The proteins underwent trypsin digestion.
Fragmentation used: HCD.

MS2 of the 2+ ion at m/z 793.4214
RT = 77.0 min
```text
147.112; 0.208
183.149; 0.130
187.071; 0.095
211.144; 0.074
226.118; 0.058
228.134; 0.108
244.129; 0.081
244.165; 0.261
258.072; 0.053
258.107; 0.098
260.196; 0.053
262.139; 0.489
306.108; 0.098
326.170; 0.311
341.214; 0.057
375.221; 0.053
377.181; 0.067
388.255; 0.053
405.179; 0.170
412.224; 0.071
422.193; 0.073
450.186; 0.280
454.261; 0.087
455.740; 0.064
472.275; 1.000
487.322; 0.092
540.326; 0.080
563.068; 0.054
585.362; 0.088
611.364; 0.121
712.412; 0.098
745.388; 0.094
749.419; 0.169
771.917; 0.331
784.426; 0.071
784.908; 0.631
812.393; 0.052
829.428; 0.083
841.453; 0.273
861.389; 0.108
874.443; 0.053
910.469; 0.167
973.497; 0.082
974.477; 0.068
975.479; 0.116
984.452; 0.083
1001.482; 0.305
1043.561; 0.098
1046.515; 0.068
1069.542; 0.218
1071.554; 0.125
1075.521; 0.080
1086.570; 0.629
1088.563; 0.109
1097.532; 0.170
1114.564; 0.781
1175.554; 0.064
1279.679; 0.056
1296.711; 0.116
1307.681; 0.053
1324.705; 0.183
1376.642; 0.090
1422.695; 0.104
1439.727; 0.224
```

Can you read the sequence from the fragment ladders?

Precursor record: m/z 793.4214 | charge 2+ | neutral mass 1584.828 Da.

y series read C-terminus first; origin at water plus a proton (19.018):
y1 147.112: +128.094 = K
y2 262.139: +115.027 = D
y3 375.221: +113.082 = L/I
y4 472.275: +97.054 = P
y5 585.362: +113.087 = L/I
y6 745.388: +160.026 = C(+57.02)
y8 975.479: +230.091 = a gap (could be E + T, or M + V, in either order)
y9 1046.515: +71.036 = A
How far from the last y ion to MH+? 539.32 = an unread stretch

The b series is read from the N-terminus and starts from a proton (1.007):
b? 540.326: +539.319 = an unread stretch
b? 611.364: +71.038 = A
b? 712.412: +101.048 = T
b? 841.453: +129.041 = E
b? 1001.482: +160.029 = C(+57.02)
b? 1114.564: +113.082 = L/I
b? 1324.705: +210.141 = a gap (could be L/I + P, in either order)
b? 1439.727: +115.022 = D
End of the b ladder to MH+ - H2O: 128.10 = K

Sequence with mass gaps: (539.319 Da)ATEC[+57.0215]LPLDK. L = Leu or Ile.

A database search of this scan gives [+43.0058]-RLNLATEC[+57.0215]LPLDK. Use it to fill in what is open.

Gap 539.319 -> [+43.0058]-RLNL (539.318)
Whole peptide: calculated 1584.829 Da, measured 1584.828.

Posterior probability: 99%
Peaks accounted for:
- y1, 147.112
- internal LP-CO, 183.149
- internal LP, 211.144
- internal LN, 228.134
- y2-H2O, 244.129
- y2, 262.139
- internal PLD, 326.170
- y3, 375.221
- b7-H2O++, 412.224
- y4-H2O, 454.261
- y4, 472.275
- b4, 540.326
- y5, 585.362
- b5, 611.364
- b6, 712.412
- y6, 745.388
- prec-NH3++, 784.908
- b7, 841.453
- y8, 975.479
- b8-NH3, 984.452
- b8, 1001.482
- y9, 1046.515
- a9, 1086.570
- b9-NH3, 1097.532
- b9, 1114.564
- a11, 1296.711
- b11-NH3, 1307.681
- b11, 1324.705
- b12-NH3, 1422.695
- b12, 1439.727